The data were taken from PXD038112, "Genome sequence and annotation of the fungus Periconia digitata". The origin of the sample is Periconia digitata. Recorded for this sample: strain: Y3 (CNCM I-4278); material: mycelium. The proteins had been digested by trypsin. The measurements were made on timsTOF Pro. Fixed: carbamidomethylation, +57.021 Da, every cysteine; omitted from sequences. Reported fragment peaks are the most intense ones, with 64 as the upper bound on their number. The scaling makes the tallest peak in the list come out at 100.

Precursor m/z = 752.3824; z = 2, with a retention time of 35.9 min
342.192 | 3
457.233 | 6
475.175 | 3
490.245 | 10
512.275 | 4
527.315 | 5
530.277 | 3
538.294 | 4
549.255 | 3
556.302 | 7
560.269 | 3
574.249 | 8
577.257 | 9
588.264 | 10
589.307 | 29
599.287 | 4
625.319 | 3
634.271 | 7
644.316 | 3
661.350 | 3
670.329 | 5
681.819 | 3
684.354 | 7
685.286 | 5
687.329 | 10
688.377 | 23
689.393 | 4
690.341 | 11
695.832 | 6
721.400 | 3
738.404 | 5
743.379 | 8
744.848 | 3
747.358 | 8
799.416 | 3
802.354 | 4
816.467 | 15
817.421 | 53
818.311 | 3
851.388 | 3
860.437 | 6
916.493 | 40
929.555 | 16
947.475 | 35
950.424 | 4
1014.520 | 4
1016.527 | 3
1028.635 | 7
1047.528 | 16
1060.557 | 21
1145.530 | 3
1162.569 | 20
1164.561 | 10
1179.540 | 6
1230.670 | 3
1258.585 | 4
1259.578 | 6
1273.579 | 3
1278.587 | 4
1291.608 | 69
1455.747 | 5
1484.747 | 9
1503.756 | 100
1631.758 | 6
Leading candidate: LVEDMVEVVEDVK
Confidence: 99%
PTMs: none
Elemental formula: C65H110N14O24S
Mass error: -2.4 ppm
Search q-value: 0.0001
Protein: sphinganine-1-phosphate aldolase (PDIGIT_LOCUS12301, A0A9W4XP37)
Protein positions: 505-517
Taxon: Periconia digitata
Measured neutral mass: 1502.750 Da
Order not shown by the fragments: E10-D11, V12-K13
Assigned peaks:
342.192 | 3 = none
457.233 | 6 = b4
475.175 | 3 = none
490.245 | 10 = y4
512.275 | 4 = none
527.315 | 5 = none
530.277 | 3 = none
538.294 | 4 = none
549.255 | 3 = none
556.302 | 7 = none
560.269 | 3 = a5
574.249 | 8 = none
577.257 | 9 = none
588.264 | 10 = b5
589.307 | 29 = y5
599.287 | 4 = none
625.319 | 3 = none
634.271 | 7 = none
644.316 | 3 = none
661.350 | 3 = none
670.329 | 5 = none
681.819 | 3 = none
684.354 | 7 = none
685.286 | 5 = none
687.329 | 10 = b6
688.377 | 23 = y6
689.393 | 4 = none
690.341 | 11 = none
695.832 | 6 = y12++
721.400 | 3 = none
738.404 | 5 = none
743.379 | 8 = prec-H2O++
744.848 | 3 = none
747.358 | 8 = none
799.416 | 3 = y7-H2O
802.354 | 4 = none
816.467 | 15 = none
817.421 | 53 = y7
818.311 | 3 = none
851.388 | 3 = none
860.437 | 6 = none
916.493 | 40 = y8
929.555 | 16 = none
947.475 | 35 = none
950.424 | 4 = none
1014.520 | 4 = b9
1016.527 | 3 = none
1028.635 | 7 = none
1047.528 | 16 = y9
1060.557 | 21 = none
1145.530 | 3 = y10-NH3
1162.569 | 20 = y10
1164.561 | 10 = none
1179.540 | 6 = none
1230.670 | 3 = none
1258.585 | 4 = b11
1259.578 | 6 = none
1273.579 | 3 = y11-H2O
1278.587 | 4 = none
1291.608 | 69 = y11
1455.747 | 5 = none
1484.747 | 9 = none
1503.756 | 100 = prec
1631.758 | 6 = none